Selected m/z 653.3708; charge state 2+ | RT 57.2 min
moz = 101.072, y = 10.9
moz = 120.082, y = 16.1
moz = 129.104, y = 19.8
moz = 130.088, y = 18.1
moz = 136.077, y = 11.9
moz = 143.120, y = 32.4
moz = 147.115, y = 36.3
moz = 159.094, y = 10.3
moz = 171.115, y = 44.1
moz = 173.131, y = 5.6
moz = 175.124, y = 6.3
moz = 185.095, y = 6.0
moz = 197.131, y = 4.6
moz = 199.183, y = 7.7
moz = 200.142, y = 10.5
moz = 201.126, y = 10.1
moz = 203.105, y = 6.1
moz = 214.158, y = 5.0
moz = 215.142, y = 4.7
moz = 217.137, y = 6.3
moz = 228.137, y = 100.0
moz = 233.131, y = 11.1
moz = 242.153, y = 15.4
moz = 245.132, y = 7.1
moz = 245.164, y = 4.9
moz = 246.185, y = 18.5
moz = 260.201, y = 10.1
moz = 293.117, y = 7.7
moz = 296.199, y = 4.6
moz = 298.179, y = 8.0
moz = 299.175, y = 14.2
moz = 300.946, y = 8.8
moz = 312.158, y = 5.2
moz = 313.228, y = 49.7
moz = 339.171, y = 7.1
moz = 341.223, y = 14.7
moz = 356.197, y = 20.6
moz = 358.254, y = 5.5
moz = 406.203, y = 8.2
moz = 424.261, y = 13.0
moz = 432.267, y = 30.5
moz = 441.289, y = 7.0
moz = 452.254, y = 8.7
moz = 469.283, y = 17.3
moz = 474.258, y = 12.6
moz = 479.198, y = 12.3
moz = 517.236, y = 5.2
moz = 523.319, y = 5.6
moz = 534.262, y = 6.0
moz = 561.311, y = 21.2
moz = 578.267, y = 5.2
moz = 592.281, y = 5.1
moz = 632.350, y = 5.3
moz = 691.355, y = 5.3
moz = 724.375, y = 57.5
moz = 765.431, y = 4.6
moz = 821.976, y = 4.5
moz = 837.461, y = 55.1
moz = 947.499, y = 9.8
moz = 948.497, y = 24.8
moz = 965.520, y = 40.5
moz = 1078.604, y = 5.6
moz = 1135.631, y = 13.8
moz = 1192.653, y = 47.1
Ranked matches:
- IGGLQIYEWVK (prob. 99%)
Theoretical neutral mass: 1304.7129 Da
Backbone bonds with an ion: 10 of 10
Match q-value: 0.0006
Observed mass: 1304.727 Da
Termini: one end was not made by the enzyme
Order not shown by the fragments: none
Peak annotations:
moz = 101.072, y = 10.9, assignment = imm(Q)
moz = 120.082, y = 16.1, assignment = unknown
moz = 129.104, y = 19.8, assignment = y1-H2O
moz = 130.088, y = 18.1, assignment = y1-NH3
moz = 136.077, y = 11.9, assignment = imm(Y)
moz = 143.120, y = 32.4, assignment = a2
moz = 147.115, y = 36.3, assignment = y1
moz = 159.094, y = 10.3, assignment = imm(W)
moz = 171.115, y = 44.1, assignment = b2
moz = 173.131, y = 5.6, assignment = unknown
moz = 175.124, y = 6.3, assignment = unknown
moz = 185.095, y = 6.0, assignment = unknown
moz = 197.131, y = 4.6, assignment = unknown
moz = 199.183, y = 7.7, assignment = unknown
moz = 200.142, y = 10.5, assignment = a3
moz = 201.126, y = 10.1, assignment = unknown
moz = 203.105, y = 6.1, assignment = unknown
moz = 214.158, y = 5.0, assignment = internal LQ-CO
moz = 215.142, y = 4.7, assignment = unknown
moz = 217.137, y = 6.3, assignment = unknown
moz = 228.137, y = 100.0, assignment = b3
moz = 233.131, y = 11.1, assignment = unknown
moz = 242.153, y = 15.4, assignment = internal LQ
moz = 245.132, y = 7.1, assignment = unknown
moz = 245.164, y = 4.9, assignment = unknown
moz = 246.185, y = 18.5, assignment = y2
moz = 260.201, y = 10.1, assignment = unknown
moz = 293.117, y = 7.7, assignment = internal YE
moz = 296.199, y = 4.6, assignment = unknown
moz = 298.179, y = 8.0, assignment = unknown
moz = 299.175, y = 14.2, assignment = internal GLQ
moz = 300.946, y = 8.8, assignment = unknown
moz = 312.158, y = 5.2, assignment = unknown
moz = 313.228, y = 49.7, assignment = a4
moz = 339.171, y = 7.1, assignment = unknown
moz = 341.223, y = 14.7, assignment = b4
moz = 356.197, y = 20.6, assignment = internal GGLQ
moz = 358.254, y = 5.5, assignment = unknown
moz = 406.203, y = 8.2, assignment = internal IYE
moz = 424.261, y = 13.0, assignment = unknown
moz = 432.267, y = 30.5, assignment = y3
moz = 441.289, y = 7.0, assignment = a5
moz = 452.254, y = 8.7, assignment = b5-NH3
moz = 469.283, y = 17.3, assignment = b5
moz = 474.258, y = 12.6, assignment = y7-H2O(2+)
moz = 479.198, y = 12.3, assignment = internal YEW
moz = 517.236, y = 5.2, assignment = unknown
moz = 523.319, y = 5.6, assignment = unknown
moz = 534.262, y = 6.0, assignment = internal QIYE
moz = 561.311, y = 21.2, assignment = y4
moz = 578.267, y = 5.2, assignment = internal YEWV
moz = 592.281, y = 5.1, assignment = internal IYEW
moz = 632.350, y = 5.3, assignment = unknown
moz = 691.355, y = 5.3, assignment = unknown
moz = 724.375, y = 57.5, assignment = y5
moz = 765.431, y = 4.6, assignment = unknown
moz = 821.976, y = 4.5, assignment = unknown
moz = 837.461, y = 55.1, assignment = y6
moz = 947.499, y = 9.8, assignment = unknown
moz = 948.497, y = 24.8, assignment = y7-NH3
moz = 965.520, y = 40.5, assignment = y7
moz = 1078.604, y = 5.6, assignment = y8
moz = 1135.631, y = 13.8, assignment = y9
moz = 1192.653, y = 47.1, assignment = y10

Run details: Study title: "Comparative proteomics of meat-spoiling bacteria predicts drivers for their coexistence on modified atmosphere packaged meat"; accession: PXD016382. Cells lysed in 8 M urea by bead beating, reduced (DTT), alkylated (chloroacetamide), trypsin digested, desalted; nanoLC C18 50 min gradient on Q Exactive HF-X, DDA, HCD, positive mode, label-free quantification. The protein sample was treated with trypsin for digestion. Instrument: Q Exactive HF-X, HCD.